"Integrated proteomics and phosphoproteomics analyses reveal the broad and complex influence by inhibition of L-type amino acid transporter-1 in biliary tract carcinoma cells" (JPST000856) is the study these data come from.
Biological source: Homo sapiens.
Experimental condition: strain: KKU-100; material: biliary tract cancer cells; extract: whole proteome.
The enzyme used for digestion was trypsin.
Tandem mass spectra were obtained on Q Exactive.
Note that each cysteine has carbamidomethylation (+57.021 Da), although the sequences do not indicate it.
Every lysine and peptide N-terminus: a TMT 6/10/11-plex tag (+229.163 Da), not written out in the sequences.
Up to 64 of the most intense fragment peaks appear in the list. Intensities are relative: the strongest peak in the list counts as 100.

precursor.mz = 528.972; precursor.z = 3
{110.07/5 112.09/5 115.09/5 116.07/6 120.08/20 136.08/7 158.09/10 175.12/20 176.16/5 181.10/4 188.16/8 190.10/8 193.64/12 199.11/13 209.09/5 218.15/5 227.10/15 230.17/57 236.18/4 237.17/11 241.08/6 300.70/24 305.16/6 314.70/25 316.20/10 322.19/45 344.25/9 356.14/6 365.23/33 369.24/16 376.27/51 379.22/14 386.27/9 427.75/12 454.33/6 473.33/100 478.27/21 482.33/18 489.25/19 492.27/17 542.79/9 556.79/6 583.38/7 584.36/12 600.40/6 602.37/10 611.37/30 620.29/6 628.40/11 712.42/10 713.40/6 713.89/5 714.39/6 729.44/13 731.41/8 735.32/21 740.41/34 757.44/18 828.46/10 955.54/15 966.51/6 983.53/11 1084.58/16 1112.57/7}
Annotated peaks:
112.09 immonium R-NH3
193.64 b1^2+
199.11 int EP-CO
209.09 int EP-H2O
227.10 int EP
230.17 cleaved tag
237.17 y2^2+
314.70 b3^2+
356.14 int EEP
376.27 y1
379.22 b4^2+
386.27 b1
427.75 b5^2+
473.33 y2
482.33 b2-NH3
492.27 b6^2+
556.79 b7^2+
584.36 y3-H2O
600.40 a3
602.37 y3
611.37 b3-NH3
628.40 b3
713.40 y4-H2O
714.39 y4-NH3
729.44 a4
731.41 y4
740.41 b4-NH3
757.44 b4
828.46 y5
955.54 a6
966.51 b6-NH3
983.53 b6
1084.58 a7
1112.57 b7
Call: RLEEPEEPK
Certainty: 99%
Mods: only the fixed ones | Calculated monoisotopic mass: 1583.8925 Da | Explained intensity: 62% | Bond coverage: 7 of 8 | Protein match: Eukaryotic translation initiation factor 3 subunit J (EIF3J, O75822) | Organism: Homo sapiens | Order taken from the database: L2-E3